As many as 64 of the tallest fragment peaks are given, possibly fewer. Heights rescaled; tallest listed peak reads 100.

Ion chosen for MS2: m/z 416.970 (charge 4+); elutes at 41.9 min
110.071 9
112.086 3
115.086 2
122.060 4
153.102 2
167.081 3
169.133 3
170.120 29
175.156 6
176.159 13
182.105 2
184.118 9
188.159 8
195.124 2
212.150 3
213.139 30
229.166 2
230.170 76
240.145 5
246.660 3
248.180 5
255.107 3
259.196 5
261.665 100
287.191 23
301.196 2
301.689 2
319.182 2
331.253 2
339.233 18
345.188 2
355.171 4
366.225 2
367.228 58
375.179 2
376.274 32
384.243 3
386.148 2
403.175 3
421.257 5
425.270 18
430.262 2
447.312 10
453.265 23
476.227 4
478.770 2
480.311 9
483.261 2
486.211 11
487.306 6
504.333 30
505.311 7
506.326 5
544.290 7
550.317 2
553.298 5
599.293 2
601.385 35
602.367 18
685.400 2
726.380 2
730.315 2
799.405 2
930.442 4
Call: [+229.1629]-HIMDRT[+79.9663]PEK[+229.1629], probability 99%
Modifications: a TMT 6/10/11-plex tag on the N-terminus, phosphorylation on T6 and a TMT 6/10/11-plex tag on K9
Formula: C63[13C]8H120N17[15N]2O22PS
Intensity explained: 38%
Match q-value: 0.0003
Source protein: Breast cancer anti-estrogen resistance protein 3 (BCAR3, O75815)
Location: 125-133
Protein's organism: Homo sapiens
Observed mass: 1663.851 Da
Fragment annotation: y1 +K[+229.1629] = 376.27, y3 +PE = 602.37, y3++ = 301.69, b1 +[+229.1629]-H = 367.23, b1++ = 184.12, b2 +I = 480.31, b4 +MD = 726.38, b6+++ +RT[+79.9663] = 355.17, y2-H2O = 487.31, y4-H3PO4 = 685.40, y5-H3PO4++ = 421.26, y6-H3PO4++ = 478.77, y7-H3PO4++ = 544.29, b6-H3PO4++ = 483.26, a1 = 339.23, MDR internal = 403.18, immonium H = 110.07, immonium R-NH3 = 112.09, tag ion = 230.17

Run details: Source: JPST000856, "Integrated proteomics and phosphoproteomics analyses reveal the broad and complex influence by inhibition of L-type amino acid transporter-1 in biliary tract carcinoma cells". The biological source of the sample is Homo sapiens. Sample conditions: strain: KKU-100; material: biliary tract cancer cells; extract: IMAC phosphopeptide enrichment. Digestion enzyme: trypsin. The spectra were recorded on Q Exactive.